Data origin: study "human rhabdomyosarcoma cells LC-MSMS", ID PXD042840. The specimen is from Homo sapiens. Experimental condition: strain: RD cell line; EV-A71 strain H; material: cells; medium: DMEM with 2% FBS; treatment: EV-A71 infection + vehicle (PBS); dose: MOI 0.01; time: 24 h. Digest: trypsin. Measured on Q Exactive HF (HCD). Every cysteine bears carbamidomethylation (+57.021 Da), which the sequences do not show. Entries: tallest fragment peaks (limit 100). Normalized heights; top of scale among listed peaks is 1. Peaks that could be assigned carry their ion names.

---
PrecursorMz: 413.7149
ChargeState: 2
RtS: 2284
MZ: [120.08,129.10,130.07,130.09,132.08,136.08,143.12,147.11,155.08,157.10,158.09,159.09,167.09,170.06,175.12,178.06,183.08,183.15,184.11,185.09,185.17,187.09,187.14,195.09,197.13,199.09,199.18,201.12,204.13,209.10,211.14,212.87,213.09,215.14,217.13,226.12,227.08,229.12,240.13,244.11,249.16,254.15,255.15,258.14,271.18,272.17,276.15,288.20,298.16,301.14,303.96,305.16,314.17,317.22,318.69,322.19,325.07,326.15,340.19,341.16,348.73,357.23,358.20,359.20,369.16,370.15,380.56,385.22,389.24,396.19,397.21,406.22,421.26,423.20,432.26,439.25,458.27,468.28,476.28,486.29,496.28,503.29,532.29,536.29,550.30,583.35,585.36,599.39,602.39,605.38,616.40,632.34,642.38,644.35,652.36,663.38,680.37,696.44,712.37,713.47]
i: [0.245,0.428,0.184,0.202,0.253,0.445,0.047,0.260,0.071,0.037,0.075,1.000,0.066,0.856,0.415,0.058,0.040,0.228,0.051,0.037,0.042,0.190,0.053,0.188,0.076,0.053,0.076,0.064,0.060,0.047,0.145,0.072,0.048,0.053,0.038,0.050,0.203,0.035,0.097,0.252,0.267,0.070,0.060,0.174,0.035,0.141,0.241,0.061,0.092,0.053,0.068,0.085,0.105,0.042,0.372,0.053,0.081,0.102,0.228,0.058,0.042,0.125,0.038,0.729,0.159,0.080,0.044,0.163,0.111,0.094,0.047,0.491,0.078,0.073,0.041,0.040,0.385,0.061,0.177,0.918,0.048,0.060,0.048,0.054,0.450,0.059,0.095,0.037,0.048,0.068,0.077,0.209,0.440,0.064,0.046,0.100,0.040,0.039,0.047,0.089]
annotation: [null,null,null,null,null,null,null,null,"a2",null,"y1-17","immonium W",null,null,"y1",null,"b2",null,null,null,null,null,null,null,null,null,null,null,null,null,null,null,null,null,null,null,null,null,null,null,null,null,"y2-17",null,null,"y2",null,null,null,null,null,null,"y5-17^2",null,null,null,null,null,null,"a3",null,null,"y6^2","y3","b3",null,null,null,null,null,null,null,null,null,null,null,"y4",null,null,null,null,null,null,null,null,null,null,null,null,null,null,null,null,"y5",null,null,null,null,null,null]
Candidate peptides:
1. [Gln->pyro-Glu]-QAWVSPR | secure
Theoretical neutral mass: 825.4133 Da
Intensity explained: 22%
Bond coverage: 6 of 6
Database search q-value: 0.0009
From protein: Junctional sarcoplasmic reticulum protein 1 (JSRP1, Q96MG2)
Species: Homo sapiens
Measured neutral mass: 825.415 Da